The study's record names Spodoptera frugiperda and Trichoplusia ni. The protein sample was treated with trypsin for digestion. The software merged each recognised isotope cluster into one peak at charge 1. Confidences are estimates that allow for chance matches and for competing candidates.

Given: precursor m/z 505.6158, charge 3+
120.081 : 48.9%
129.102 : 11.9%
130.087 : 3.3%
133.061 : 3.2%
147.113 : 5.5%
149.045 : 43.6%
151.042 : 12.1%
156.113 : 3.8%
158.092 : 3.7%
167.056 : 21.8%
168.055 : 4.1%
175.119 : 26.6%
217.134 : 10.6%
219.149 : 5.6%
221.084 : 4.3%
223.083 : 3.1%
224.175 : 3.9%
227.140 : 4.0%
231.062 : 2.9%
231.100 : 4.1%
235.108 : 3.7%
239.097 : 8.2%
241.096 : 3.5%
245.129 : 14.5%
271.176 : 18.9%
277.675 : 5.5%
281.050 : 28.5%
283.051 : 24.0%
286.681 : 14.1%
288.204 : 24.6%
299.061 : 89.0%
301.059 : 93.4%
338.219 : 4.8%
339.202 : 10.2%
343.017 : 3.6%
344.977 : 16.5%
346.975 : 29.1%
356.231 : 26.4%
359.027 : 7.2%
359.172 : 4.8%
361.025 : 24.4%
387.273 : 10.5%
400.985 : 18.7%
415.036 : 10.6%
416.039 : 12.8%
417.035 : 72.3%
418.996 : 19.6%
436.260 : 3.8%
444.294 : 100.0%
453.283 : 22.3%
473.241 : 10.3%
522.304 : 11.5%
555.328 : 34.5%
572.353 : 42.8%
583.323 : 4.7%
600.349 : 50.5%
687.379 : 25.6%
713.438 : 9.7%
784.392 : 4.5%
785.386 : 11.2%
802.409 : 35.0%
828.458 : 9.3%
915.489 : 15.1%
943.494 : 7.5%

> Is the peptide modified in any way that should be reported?
No, none to report.

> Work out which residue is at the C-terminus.
Residue: arginine (R).

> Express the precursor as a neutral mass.
1513.826 Da, i.e. (m/z − 1.00728) × 3.

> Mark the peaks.
y1: 175.119
y2: 288.204
y3: 387.273
y4: 444.294
y5: 572.353
y5^2: 286.681
y6: 687.379
y7: 802.409
y8: 915.489
b3: 356.231
b4: 453.283
b5: 600.349
b6: 713.438
b7: 828.458
b8: 943.494
y1-NH3: 158.092
y2-NH3: 271.176
y5-NH3: 555.328
y7-H2O: 784.392
y7-NH3: 785.386
b2-H2O: 224.175
b3-H2O: 338.219
b3-NH3: 339.202
b4-NH3: 436.260
b5-NH3: 583.323
internal-PF-CO: 217.134
internal-DD: 231.062
internal-PF: 245.129
internal-NPF: 359.172
internal-PFLD: 473.241
F immonium: 120.081

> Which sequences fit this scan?
* KLNPFLDDQGVLR (confident)

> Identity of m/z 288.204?
It is y2 at m/z 288.204: the last 2 residues (LR), charge 1+.